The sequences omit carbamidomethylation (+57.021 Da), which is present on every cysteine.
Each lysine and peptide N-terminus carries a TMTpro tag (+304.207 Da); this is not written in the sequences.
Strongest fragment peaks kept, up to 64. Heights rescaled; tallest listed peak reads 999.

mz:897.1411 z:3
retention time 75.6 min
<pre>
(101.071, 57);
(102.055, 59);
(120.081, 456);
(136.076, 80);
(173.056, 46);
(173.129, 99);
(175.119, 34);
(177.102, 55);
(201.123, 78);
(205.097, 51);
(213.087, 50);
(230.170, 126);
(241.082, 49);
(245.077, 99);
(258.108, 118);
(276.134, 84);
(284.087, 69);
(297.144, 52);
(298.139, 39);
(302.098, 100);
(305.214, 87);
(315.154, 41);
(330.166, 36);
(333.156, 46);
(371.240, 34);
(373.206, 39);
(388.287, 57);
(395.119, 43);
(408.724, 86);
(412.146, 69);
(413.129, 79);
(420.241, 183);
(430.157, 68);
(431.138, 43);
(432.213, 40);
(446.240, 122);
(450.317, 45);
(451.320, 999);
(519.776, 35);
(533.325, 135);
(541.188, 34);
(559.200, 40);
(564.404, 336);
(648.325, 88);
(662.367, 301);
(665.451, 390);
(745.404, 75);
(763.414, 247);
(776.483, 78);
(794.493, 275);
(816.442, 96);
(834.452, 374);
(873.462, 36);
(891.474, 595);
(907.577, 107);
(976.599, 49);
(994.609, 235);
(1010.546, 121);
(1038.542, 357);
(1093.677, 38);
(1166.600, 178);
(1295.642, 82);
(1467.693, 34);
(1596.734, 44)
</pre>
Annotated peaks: immonium Q = 101.071; immonium E = 102.055; immonium F = 120.081; internal GD = 173.056; internal SL-CO = 173.129; internal GF-CO = 177.102; internal SL = 201.123; internal GF = 205.097; internal DE = 245.077; internal QE = 258.108; internal FQ = 276.134; internal EGD-H2O = 284.087; internal EGD = 302.098; cleaved tag = 305.214; internal SLE = 330.166; internal GFQ = 333.156; b1 = 420.241; internal QEGD = 430.157; internal EGDE = 431.138; y1 = 451.320; b2 = 533.325; y2 = 564.404; b3 = 662.367; y3 = 665.451; b4-H2O = 745.404; b4 = 763.414; y4-H2O = 776.483; y4 = 794.493; b5-H2O = 816.442; b5 = 834.452; b6-H2O = 873.462; b6 = 891.474; y5 = 907.577; y6-H2O = 976.599; y6 = 994.609; a7 = 1010.546; b7 = 1038.542; y7 = 1093.677; b8 = 1166.600; b9 = 1295.642; b11 = 1467.693; b12 = 1596.734
ID: DIETAGFQEGDEVSLETLK
Conf.: very strong, 99%
PTMs: only the fixed ones
Elemental formula: C105[13C]14H191N23[15N]4O42
Theoretical neutral mass: 2688.3991 Da
Backbone bonds with an ion: 17 of 18
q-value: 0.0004
Source protein: Large ribosomal subunit protein uL15c (RPL15, P25873)
Position in protein: 165-183
Species: Arabidopsis thaliana
Neutral mass: 2688.401 Da

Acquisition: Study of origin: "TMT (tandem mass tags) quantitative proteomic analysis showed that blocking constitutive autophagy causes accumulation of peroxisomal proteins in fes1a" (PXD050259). The biological material was derived from Arabidopsis thaliana. Sample conditions: material: seedlings; medium: MS solid medium. Peptides were generated by digestion with trypsin. Data were collected with HCD fragmentation on Q Exactive HF.